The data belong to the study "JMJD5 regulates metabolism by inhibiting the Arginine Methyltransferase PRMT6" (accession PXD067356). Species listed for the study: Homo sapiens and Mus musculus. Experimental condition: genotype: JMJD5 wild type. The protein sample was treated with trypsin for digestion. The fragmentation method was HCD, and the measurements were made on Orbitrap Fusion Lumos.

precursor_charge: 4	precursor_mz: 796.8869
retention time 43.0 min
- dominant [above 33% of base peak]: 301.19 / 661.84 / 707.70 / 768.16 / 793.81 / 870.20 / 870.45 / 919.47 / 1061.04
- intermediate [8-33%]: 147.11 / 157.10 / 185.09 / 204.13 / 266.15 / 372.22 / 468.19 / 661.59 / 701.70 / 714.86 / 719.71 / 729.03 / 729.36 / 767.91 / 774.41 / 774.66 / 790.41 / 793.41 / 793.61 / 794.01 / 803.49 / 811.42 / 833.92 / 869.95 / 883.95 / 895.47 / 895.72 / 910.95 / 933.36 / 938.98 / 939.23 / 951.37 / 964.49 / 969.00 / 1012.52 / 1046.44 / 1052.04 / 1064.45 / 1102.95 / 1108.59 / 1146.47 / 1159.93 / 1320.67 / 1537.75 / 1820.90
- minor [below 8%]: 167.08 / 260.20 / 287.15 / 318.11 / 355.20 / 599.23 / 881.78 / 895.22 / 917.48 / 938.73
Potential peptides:
* QWTSMMEGLPSVATQEANMHKN[Deamidated]GAIVAPGK (70%)
* QWTSMMEGLPSVATQEAN[Deamidated]MHKNGAIVAPGK (5%)
Precursor neutral mass: 3183.518 Da
Matched peaks (top candidate):
147.11  y1
204.13  y2
301.19  y3
372.22  y4
883.95  y17++
919.47  y18++
969.00  y19++
1012.52  y20++
1061.04  y21++
707.70  y21+++
951.37  b8
1064.45  b9
355.20  y4-NH3
1320.67  y13-NH3
1820.90  y18-NH3
910.95  y18-NH3++
1052.04  y21-H2O++
1108.59  y22-H2O++
933.36  b8-H2O
1046.44  b9-H2O
287.15  a2
157.10  PS-CO internal
167.08  PS-H2O internal
185.09  PS internal
318.11  MEG internal